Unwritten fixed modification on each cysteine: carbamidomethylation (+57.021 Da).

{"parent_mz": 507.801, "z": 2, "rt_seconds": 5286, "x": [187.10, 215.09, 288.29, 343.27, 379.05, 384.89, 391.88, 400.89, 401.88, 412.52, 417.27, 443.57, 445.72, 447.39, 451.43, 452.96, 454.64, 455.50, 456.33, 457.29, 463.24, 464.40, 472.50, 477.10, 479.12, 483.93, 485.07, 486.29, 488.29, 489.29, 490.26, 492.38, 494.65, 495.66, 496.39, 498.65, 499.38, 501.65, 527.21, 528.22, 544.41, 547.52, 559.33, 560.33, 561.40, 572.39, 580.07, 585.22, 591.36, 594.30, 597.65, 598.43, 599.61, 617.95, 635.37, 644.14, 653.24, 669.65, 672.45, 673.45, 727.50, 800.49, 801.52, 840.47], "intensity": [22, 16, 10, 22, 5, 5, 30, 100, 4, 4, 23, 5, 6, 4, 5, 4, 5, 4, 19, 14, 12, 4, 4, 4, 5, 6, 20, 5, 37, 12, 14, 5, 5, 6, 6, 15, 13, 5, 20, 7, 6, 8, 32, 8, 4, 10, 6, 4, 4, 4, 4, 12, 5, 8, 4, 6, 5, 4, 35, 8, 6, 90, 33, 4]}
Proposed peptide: TIQLAAELR (99%)
Modified residues: none; Molecular formula: C44H79N13O14; Monoisotopic mass: 1013.5869 Da; Bonds covered: 7 of 8; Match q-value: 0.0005; Precursor neutral mass: 1013.587 Da; Order not fixed by the main ion series: T1-I2
Identified fragments:
288.29	y2
417.27	y3
488.29	y4
559.33	y5
672.45	y6
800.49	y7
400.89	y7++
215.09	b2
343.27	b3
456.33	b4
527.21	b5
598.43	b6
727.50	b7
840.47	b8
391.88	y7-H2O++
187.10	a2
498.65	precursor-H2O++
489.29	y4 isotope
528.22	b5 isotope
560.33	y5 isotope
599.61	b6 isotope
673.45	y6 isotope
801.52	y7 isotope

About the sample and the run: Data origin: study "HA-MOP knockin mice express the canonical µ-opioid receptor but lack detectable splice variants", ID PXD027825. Sample origin: Mus musculus. Recorded for this sample: material: brain HA immunoprecipitate, HA-MOP gel band; genotype: HA-MOP knock-in (HA-tagged Oprm1); treatment: morphine; dose: 30 mg/kg i.p; time: 30 min; extract: anti-HA immunoprecipitation, in-gel tryptic digest. Digestion of the proteins employed trypsin. The fragmentation method was CID, and the measurements were made on LTQ Orbitrap Velos. Fragment tolerance: 0.5 m/z.